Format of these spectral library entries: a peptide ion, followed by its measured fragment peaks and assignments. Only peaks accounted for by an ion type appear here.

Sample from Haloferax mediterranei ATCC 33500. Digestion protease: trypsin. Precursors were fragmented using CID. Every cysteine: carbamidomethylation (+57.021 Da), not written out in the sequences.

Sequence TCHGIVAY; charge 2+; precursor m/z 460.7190
72.079|603 V immonium
86.095|270 L/I immonium
136.076|386 Y immonium
182.080|593 y1
234.088|118 a2
253.117|999 y2
456.164|133 b4
569.253|477 b5
668.318|556 b6
739.360|400 b7
Est. probability: 0.95

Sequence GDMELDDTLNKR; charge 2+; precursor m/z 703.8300
104.053|999 M immonium
175.116|135 y1
304.094|274 b3
433.130|216 b4
487.760|116 y8++
552.288|180 y9++
617.804|259 y10++
631.396|134 y5
661.250|115 b6
694.819|242 precursor-H2O++
695.330|234 precursor-NH3++
746.421|164 y6
776.266|142 b7
861.449|262 y7
974.524|358 y8
1103.576|132 y9
Est. probability: 0.99